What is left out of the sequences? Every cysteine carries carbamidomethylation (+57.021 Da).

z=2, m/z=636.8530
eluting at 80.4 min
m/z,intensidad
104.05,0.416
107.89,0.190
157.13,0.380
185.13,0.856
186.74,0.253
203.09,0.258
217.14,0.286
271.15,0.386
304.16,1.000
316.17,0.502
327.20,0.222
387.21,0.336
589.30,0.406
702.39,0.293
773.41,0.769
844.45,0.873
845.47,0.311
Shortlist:
1. IAMLAAIIGDER	99%
Modifications: none
Formula: C55H97N15O17S
Calculated monoisotopic mass: 1271.6908 Da
Bond coverage: 7 of 11
Source protein: DNA topoisomerase 4 subunit A (parC, P72525)
Position in protein: 446-457
Species: Streptococcus pneumoniae
Order taken from the database: I1-A2, I8-D10, E11-R12
Peak annotations:
* 104.05 = immonium M
* 157.13 = a2
* 185.13 = b2
* 203.09 = int. AM
* 304.16 = y2
* 316.17 = b3
* 387.21 = y7++
* 589.30 = y5
* 702.39 = y6
* 773.41 = y7
* 844.45 = y8

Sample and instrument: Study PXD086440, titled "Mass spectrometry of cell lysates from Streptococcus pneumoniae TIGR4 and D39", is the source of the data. Organisms in this study: Streptococcus pneumoniae TIGR4 and Streptococcus pneumoniae D39. Conditions of this sample: strain: TIGR4; genotype: wild type; material: cell lysate; extract: size-exclusion fractions 4-5, >10 kDa, SDS-PAGE band. Proteins were proteolysed with trypsin. The data come from Q Exactive HF.